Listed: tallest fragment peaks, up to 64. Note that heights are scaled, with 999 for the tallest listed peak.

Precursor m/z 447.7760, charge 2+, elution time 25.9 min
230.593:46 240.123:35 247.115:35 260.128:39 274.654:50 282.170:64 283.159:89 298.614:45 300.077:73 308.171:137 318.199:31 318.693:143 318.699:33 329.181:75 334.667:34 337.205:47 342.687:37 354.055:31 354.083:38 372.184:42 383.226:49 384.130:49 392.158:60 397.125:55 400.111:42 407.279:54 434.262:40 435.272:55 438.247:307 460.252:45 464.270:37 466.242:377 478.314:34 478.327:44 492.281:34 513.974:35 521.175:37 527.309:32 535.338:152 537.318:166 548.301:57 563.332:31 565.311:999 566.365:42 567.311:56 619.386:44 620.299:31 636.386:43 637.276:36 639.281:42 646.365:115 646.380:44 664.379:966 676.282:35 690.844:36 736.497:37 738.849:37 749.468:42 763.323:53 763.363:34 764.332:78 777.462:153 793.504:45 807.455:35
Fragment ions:
566.365,y5
329.181,b4
466.242,b5
565.311,b6
283.159,b6²⁺
664.379,b7
777.462,b8
646.365,b7-H2O
438.247,a5
537.318,a6
636.386,a7
749.468,a8
308.171,internal AVH
435.272,internal VHVV
Top hit: TGAVHVVIV
Confidence in the match: very high
Chemical formula: C41H71N11O11; Monoisotopic mass: 893.5335 Da; Matched intensity: 60%; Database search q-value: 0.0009; Protein: Ferroptosis suppressor protein 1 (Aifm2, Q8BUE4); Taxon: Mus musculus

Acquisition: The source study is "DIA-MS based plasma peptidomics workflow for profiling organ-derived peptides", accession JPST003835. Sample species: Mus musculus. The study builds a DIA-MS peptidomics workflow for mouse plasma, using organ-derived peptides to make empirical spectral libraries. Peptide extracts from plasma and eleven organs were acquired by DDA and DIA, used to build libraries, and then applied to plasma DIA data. Conditions of this sample: material: plasma; extract: endogenous peptide extract. No protease was used to prepare these peptides. Instrument of acquisition: timsTOF HT.